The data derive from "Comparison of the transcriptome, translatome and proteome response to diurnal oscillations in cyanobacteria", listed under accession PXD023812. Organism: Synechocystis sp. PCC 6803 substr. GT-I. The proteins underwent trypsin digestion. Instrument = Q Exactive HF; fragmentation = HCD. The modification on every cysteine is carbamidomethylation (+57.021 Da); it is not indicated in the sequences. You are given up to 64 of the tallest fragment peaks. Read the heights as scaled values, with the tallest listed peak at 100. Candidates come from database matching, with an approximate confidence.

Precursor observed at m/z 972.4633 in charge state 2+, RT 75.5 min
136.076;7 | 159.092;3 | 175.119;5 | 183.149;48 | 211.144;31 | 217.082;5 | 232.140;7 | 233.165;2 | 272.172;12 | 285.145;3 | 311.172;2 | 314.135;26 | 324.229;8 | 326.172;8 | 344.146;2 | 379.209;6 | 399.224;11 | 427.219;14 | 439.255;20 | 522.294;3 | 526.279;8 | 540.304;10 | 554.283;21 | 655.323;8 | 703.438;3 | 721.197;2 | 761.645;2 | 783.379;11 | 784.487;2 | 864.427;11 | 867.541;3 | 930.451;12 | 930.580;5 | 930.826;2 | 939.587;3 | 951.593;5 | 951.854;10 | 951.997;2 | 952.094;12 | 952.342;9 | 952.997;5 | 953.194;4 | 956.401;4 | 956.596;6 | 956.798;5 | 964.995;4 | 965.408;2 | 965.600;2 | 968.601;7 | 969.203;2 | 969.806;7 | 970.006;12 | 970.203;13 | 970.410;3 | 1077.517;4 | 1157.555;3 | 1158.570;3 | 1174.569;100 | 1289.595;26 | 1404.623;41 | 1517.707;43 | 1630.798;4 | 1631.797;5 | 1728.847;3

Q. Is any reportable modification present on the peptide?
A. No, there is none to report.

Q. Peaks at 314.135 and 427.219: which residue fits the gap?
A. The observed gap, 113.084, agrees with the residue mass of leucine or isoleucine (L/I), 113.084.

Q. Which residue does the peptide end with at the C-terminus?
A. R, that is, arginine.

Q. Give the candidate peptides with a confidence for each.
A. {"TDPILDDPFFQEFFGR": 0.99}

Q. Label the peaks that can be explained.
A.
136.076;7 [?] | 159.092;3 [?] | 175.119;5 [y1] | 183.149;48 [int. PI-CO] | 211.144;31 [int. PI] | 217.082;5 [b2] | 232.140;7 [y2] | 233.165;2 [?] | 272.172;12 [?] | 285.145;3 [?] | 311.172;2 [?] | 314.135;26 [b3] | 324.229;8 [int. PIL] | 326.172;8 [int. DPI] | 344.146;2 [int. LDD] | 379.209;6 [y3] | 399.224;11 [a4] | 427.219;14 [b4] | 439.255;20 [int. DPIL] | 522.294;3 [b5-H2O] | 526.279;8 [y4] | 540.304;10 [b5] | 554.283;21 [int. PILDD] | 655.323;8 [?] | 703.438;3 [?] | 721.197;2 [?] | 761.645;2 [?] | 783.379;11 [y6] | 784.487;2 [?] | 864.427;11 [y14 2+] | 867.541;3 [?] | 930.451;12 [y7] | 930.580;5 [?] | 930.826;2 [?] | 939.587;3 [?] | 951.593;5 [?] | 951.854;10 [?] | 951.997;2 [?] | 952.094;12 [?] | 952.342;9 [?] | 952.997;5 [?] | 953.194;4 [?] | 956.401;4 [?] | 956.596;6 [?] | 956.798;5 [?] | 964.995;4 [?] | 965.408;2 [?] | 965.600;2 [?] | 968.601;7 [?] | 969.203;2 [?] | 969.806;7 [?] | 970.006;12 [?] | 970.203;13 [?] | 970.410;3 [?] | 1077.517;4 [y8] | 1157.555;3 [?] | 1158.570;3 [?] | 1174.569;100 [y9] | 1289.595;26 [b11] | 1404.623;41 [y11] | 1517.707;43 [y12] | 1630.798;4 [y13] | 1631.797;5 [y13 iso1] | 1728.847;3 [?]